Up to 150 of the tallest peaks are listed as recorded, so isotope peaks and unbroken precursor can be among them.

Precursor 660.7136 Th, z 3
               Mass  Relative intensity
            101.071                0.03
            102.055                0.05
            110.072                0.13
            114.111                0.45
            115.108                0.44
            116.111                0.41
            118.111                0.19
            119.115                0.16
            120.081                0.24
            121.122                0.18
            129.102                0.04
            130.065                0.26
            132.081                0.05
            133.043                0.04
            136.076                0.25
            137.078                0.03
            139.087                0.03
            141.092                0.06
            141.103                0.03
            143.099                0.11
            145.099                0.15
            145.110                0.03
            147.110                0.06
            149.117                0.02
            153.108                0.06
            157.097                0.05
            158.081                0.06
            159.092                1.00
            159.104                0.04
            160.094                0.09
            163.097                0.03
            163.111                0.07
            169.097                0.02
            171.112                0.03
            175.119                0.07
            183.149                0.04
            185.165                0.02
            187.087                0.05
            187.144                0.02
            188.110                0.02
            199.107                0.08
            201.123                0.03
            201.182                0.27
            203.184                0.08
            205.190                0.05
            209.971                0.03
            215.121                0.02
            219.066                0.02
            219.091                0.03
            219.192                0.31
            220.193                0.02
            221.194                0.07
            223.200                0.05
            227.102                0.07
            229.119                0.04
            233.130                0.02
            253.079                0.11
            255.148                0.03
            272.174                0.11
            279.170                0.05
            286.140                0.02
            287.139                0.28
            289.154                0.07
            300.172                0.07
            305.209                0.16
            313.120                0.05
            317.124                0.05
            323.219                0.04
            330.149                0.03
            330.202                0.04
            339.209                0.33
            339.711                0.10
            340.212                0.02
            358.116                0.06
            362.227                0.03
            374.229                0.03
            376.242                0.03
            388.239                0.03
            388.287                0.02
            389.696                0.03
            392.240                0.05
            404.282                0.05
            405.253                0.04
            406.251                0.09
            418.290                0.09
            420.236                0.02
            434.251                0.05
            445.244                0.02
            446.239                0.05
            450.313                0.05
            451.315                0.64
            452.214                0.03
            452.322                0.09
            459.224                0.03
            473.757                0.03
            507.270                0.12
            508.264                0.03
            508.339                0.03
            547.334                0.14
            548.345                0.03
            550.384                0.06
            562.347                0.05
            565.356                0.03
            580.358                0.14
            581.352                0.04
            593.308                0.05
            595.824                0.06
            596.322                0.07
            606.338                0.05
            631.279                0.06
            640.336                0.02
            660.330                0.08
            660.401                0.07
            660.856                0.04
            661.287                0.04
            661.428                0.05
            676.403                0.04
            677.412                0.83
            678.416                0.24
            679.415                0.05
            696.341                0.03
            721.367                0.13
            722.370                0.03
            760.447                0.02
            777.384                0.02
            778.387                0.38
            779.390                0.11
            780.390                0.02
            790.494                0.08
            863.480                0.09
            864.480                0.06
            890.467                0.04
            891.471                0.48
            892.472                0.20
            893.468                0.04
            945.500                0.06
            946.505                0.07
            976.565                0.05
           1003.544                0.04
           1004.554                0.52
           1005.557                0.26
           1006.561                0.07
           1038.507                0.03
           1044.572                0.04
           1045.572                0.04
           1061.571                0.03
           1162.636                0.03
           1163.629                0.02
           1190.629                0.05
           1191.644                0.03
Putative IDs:
1. [+304.2054]-SDVDGILWLPEK[+304.2054] | high, 99%
Modified residues: an iTRAQ 8-plex tag on the N-terminus and an iTRAQ 8-plex tag on K12
Elemental formula: C77[13C]14H146N20[15N]2O26
Calculated mass: 1979.1189 Da
Mass error: +0.0 ppm
Backbone bonds with an ion: 11 of 11
Protein match: NudC domain-containing protein 1 (C7M84_019806, A0A3R7LYA0)
Precursor neutral mass: 1979.119 Da
Assigned peaks: 159.09 = imm(W) | 677.41 = y3 | 451.32 = y1 | 1004.55 = b7 | 891.47 = b6 | 114.11 = tag reporter | 115.11 = tag reporter | 116.11 = tag reporter | 778.39 = b5 | 339.21 = y3++ | 1005.56 = b7 isotope | 678.42 = y3 isotope | 892.47 = b6 isotope | 118.11 = tag reporter | 121.12 = tag reporter | 305.21 = intact tag | 119.12 = tag reporter | 580.36 = y2 | 721.37 = b4 | 507.27 = b2 | 779.39 = b5 isotope | 272.17 = LW-CO internal | 339.71 = y3++ isotope | 160.09 = imm(W) isotope | 452.32 = y1 isotope | 790.49 = y4 | 199.11 = PE-CO internal | 1006.56 = b7 2nd isotope | 300.17 = LW internal | 227.10 = PE internal | 976.57 = y5 | 1190.63 = b8 | 102.06 = imm(E) | 606.34 = b3 | 392.24 = b1 | 562.35 = y2-H2O | 679.42 = y3 2nd isotope | 330.20 = y3-H2O++ | 722.37 = b4 isotope | 171.11 = GI internal | 1162.64 = a8 | 286.14 = DGI internal | 340.21 = y3++ 2nd isotope | 780.39 = b5 2nd isotope

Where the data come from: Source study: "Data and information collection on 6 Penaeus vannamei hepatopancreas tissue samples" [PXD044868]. The origin of the sample is Penaeus vannamei. Sample conditions: material: hepatopancreas; treatment: white spot syndrome virus infection; time: 12 h post infection. Proteins were subjected to digestion with trypsin. Acquisition was done on Q Exactive HF.